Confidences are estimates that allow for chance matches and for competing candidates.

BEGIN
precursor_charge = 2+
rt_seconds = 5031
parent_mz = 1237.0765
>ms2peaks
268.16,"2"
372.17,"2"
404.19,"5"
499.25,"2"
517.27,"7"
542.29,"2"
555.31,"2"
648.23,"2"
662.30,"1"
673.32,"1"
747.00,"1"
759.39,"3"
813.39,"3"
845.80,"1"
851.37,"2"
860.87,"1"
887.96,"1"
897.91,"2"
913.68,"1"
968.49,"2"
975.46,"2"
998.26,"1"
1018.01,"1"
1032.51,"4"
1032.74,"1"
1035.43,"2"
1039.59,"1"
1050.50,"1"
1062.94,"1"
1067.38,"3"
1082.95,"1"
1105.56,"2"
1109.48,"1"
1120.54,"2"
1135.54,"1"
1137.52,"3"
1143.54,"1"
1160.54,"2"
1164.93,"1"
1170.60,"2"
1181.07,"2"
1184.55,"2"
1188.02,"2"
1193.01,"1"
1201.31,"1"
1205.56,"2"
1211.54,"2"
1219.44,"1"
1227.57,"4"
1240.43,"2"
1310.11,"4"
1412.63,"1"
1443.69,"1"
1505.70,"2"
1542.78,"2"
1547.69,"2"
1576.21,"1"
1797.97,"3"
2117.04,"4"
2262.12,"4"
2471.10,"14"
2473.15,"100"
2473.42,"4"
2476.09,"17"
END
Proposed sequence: IAQLEEELEEEQGN[Deamidated]TELINDR, high
Molecular formula: C102H165N27O44
Calculated mass: 2472.1504 Da
Precursor mass error: -4.8 ppm
Bonds covered: 10 of 20
Protein's organism: Homo sapiens
Order not fixed by the main ion series: I1-E5, N14-T15, E16-L17, N19-R21
Explained peaks: 404.19: y3+; 499.25: y4-H2O+; 517.27: y4+; 555.31: b5+; 759.39: y6+; 813.39: b7+; 975.46: y8+; 1032.51: y9+; 1143.54: y10-NH3+; 1160.54: y10+; 1184.55: b10+; 1547.69: y13+; 2473.15: prec+

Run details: The biological source of the sample is Homo sapiens. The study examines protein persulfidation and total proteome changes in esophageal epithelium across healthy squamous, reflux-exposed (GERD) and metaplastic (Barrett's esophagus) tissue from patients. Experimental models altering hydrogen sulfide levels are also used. Sample conditions: material: esophageal biopsy. enzyme=trypsin. Run on timsTOF Pro 2.